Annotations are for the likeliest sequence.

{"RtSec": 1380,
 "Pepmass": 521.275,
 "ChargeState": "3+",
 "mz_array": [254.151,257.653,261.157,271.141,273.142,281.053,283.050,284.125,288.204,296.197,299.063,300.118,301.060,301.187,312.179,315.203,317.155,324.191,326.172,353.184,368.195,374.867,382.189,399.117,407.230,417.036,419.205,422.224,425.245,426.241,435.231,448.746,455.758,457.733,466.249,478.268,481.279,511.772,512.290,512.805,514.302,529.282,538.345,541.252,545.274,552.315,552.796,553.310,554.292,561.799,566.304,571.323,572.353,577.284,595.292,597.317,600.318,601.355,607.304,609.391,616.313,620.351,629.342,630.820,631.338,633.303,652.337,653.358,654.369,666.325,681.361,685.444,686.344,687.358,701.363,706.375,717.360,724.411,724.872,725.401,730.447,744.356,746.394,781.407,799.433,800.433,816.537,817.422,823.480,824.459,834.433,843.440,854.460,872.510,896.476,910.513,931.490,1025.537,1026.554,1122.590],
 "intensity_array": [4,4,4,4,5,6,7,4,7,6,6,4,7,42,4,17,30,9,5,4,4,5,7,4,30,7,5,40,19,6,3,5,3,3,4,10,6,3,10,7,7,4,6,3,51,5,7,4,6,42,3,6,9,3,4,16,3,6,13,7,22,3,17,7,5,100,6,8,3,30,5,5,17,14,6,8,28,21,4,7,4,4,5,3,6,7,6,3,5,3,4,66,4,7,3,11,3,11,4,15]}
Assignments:
315.203 y3
571.323 y5
686.344 y6
799.433 y7
896.476 y8
448.746 y8^2
595.292 b5
666.325 b6
382.189 b7^2
426.241 y4-NH3
554.292 y5-NH3
577.284 b5-H2O
781.407 prec^2
Leading candidate: GDFKFAPLDQQPKA, 90%
Matched intensity: 11%
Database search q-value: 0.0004
Precursor neutral mass: 1560.803 Da

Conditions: Peptides were generated by digestion with trypsin. Instrument = Orbitrap Exploris 480; fragmentation = HCD.